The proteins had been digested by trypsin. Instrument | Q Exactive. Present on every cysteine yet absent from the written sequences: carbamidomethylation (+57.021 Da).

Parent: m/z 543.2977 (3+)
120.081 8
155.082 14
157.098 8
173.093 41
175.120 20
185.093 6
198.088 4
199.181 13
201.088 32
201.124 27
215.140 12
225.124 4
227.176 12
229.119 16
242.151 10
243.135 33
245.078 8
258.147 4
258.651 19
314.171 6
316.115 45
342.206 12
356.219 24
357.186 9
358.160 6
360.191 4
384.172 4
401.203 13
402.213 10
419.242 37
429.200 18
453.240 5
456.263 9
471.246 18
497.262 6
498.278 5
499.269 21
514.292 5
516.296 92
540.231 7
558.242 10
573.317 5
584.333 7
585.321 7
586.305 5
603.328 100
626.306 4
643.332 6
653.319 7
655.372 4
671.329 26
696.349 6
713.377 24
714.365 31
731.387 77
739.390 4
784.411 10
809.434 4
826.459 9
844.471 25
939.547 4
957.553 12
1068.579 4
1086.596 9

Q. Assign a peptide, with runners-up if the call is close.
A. AEDILELLQSPPFR - 99%

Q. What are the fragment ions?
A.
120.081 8 imm. F
155.082 14 ?
157.098 8 int SP-CO
173.093 41 a2
175.120 20 y1
185.093 6 int SP
198.088 4 ?
199.181 13 int IL-CO
201.088 32 b2
201.124 27 int DI-CO
215.140 12 int LE-CO
225.124 4 int LE-H2O
227.176 12 int IL
229.119 16 int DI
242.151 10 int LQ
243.135 33 int LE
245.078 8 int ED
258.147 4 ?
258.651 19 y4++
314.171 6 ?
316.115 45 b3
342.206 12 int DIL
356.219 24 int ILE
357.186 9 ?
358.160 6 int EDI
360.191 4 ?
384.172 4 ?
401.203 13 a4
402.213 10 y3-NH3
419.242 37 y3
429.200 18 b4
453.240 5 ?
456.263 9 ?
471.246 18 int EDIL
497.262 6 ?
498.278 5 ?
499.269 21 y4-NH3
514.292 5 ?
516.296 92 y4
540.231 7 ?
558.242 10 ?
573.317 5 ?
584.333 7 ?
585.321 7 y5-H2O
586.305 5 y5-NH3
603.328 100 y5
626.306 4 ?
643.332 6 a6
653.319 7 b6-H2O
655.372 4 ?
671.329 26 b6
696.349 6 ?
713.377 24 y6-H2O
714.365 31 y6-NH3
731.387 77 y6
739.390 4 ?
784.411 10 b7
809.434 4 ?
826.459 9 y7-H2O
844.471 25 y7
939.547 4 y8-H2O
957.553 12 y8
1068.579 4 y9-H2O
1086.596 9 y9

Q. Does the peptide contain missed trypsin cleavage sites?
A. No missed cleavages.

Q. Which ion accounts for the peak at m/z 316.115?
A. The peak at m/z 316.115 is the ion b3, which here means the first 3 residues (AED), charge 1+.

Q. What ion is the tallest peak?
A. Peak at m/z 603.328, assigned y5: the last 5 residues (SPPFR), charge 1+.